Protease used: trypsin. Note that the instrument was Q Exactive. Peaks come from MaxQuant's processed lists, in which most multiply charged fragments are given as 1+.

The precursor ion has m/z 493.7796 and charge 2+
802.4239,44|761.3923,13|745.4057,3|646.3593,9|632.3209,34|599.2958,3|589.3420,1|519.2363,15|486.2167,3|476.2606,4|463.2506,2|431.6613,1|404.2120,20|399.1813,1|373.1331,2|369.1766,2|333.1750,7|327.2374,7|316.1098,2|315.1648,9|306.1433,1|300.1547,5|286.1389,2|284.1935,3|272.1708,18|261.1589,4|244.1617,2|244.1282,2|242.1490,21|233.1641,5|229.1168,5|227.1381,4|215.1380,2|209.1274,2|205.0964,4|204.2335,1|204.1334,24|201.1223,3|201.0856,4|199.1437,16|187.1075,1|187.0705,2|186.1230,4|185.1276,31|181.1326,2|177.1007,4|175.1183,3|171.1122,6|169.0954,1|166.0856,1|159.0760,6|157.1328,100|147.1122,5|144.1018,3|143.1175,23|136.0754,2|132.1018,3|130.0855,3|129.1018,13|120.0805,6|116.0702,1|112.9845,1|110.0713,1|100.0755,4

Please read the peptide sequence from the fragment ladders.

The precursor has m/z 493.7796 and charge 2+, which gives a neutral mass of 985.545 Da.

y series, read from the C-terminus, starting from water plus a proton (19.018):
y1 147.1122: +128.0944 = K
y2 204.1334: +57.0212 = G
y3 333.1750: +129.0416 = E
y4 404.2120: +71.0370 = A
y5 519.2363: +115.0243 = D
y6 632.3209: +113.0846 = L/I
y7 745.4057: +113.0848 = L/I
y8 802.4239: +57.0182 = G
The whole peptide (MH+) lies 184.13 above the last y ion, matching tentatively A + L/I, order unknown

From the N-terminus, the b series, with one proton (1.007) as its origin:
b2 185.1276: +184.1203 = tentatively A + L/I, order unknown
b3 242.1490: +57.0214 = G

These steps get as far as {184.1203}GLLDAEGK, leaving the gaps open. Mass does not tell L from I, so L stands for either.

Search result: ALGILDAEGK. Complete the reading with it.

Gap 184.1203 -> AL (184.121)
The whole peptide comes to 985.544 Da, against 985.545 measured.

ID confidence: 0.99
Peak annotations:
m/z 129.1018: y1-H2O
m/z 130.0855: y1-NH3
m/z 143.1175: int LG-CO
m/z 147.1122: y1
m/z 157.1328: a2
m/z 159.0760: int DA-CO
m/z 171.1122: int LG
m/z 185.1276: b2
m/z 186.1230: y2-H2O
m/z 187.0705: int DA
m/z 187.1075: y2-NH3
m/z 201.0856: int AE
m/z 201.1223: int LD-CO
m/z 204.1334: y2
m/z 229.1168: int LD
m/z 242.1490: b3
m/z 284.1935: int LGI
m/z 300.1547: int LDA
m/z 315.1648: y3-H2O
m/z 316.1098: int DAE
m/z 333.1750: y3
m/z 373.1331: int DAEG
m/z 404.2120: y4
m/z 519.2363: y5
m/z 632.3209: y6
m/z 745.4057: y7
m/z 802.4239: y8